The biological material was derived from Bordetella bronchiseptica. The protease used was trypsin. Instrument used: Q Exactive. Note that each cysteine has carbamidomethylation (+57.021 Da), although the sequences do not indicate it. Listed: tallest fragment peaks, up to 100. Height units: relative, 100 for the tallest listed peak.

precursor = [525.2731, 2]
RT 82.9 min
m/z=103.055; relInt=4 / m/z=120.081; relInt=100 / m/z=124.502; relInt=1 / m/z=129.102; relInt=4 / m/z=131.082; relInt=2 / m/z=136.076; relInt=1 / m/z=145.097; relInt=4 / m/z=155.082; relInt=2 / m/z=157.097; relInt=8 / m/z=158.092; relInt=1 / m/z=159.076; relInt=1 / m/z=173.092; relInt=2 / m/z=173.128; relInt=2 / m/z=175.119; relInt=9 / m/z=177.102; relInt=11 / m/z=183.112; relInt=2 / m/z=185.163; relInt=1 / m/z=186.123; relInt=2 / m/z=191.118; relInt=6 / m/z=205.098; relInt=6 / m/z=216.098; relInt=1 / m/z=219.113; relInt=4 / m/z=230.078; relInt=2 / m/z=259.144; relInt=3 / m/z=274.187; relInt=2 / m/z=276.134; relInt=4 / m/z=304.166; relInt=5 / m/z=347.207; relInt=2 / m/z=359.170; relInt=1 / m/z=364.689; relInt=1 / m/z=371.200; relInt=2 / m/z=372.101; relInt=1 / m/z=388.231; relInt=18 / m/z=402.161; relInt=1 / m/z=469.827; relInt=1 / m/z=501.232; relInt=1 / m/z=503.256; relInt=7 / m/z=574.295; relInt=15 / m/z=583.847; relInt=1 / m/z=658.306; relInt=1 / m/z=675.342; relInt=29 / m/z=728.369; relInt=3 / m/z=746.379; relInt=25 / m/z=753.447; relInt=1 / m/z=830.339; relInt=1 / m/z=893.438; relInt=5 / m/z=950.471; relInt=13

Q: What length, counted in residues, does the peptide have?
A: Residues: 10.

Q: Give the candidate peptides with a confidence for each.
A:
1) VGFATADNVR (prob. 99%)

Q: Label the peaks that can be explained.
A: y1 175.12, y2 274.19, y3 388.23, y4 503.26, y5 574.30, y6 675.34, y7 746.38, y9 950.47, b2 157.10, b3 304.17, y1-NH3 158.09, y3-NH3 371.20, y7-H2O 728.37, y7-H2O²⁺ 364.69, a2 129.10, int. AT-CO 145.10, int. AT-H2O 155.08, int. AT 173.09, int. GF-CO 177.10, int. FA-CO 191.12, int. GF 205.10, int. FA 219.11, int. DN 230.08, int. GFA 276.13, int. TADN 402.16, imm(F) 120.08

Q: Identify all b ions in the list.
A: b2 and b3.

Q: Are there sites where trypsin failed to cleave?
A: The peptide contains none.

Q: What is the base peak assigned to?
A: m/z 120.081 = imm(F); the immonium ion of phenylalanine.